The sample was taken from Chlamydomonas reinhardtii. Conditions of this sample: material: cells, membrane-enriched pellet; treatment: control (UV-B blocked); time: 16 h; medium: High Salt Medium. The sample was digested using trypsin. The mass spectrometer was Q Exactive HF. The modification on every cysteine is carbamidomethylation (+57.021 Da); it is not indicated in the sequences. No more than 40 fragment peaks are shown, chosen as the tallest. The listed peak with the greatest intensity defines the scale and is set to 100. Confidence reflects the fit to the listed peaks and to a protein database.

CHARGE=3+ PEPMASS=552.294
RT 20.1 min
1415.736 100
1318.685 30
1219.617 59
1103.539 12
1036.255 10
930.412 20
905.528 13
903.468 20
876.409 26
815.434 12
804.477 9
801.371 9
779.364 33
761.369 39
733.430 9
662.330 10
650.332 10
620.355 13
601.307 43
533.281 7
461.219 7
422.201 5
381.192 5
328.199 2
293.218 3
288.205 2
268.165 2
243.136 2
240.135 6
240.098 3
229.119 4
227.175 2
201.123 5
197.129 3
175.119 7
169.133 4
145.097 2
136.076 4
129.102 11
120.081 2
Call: (-17.03)-QKPVISFRDPNSQR
Chance of being right: 0.90
Molecular formula: C72H115N23O22; Calculated monoisotopic mass: 1653.8587 Da; Bond coverage: 5 of 13; From protein: Uncharacterized protein (CHLRE_12g522450v5, A8J5T5); Protein positions: 212-225; Residues the ladder does not order: Q1-K2, I5-D9, P10-Q13
Fragment assignments: 120.081 is imm F, 169.133 is internal PV-CO, 175.119 is y1, 197.129 is internal PV, 201.123 is internal IS, 240.135 is b2, 601.307 is y5, 1219.617 is y10, 1318.685 is y11, 1415.736 is y12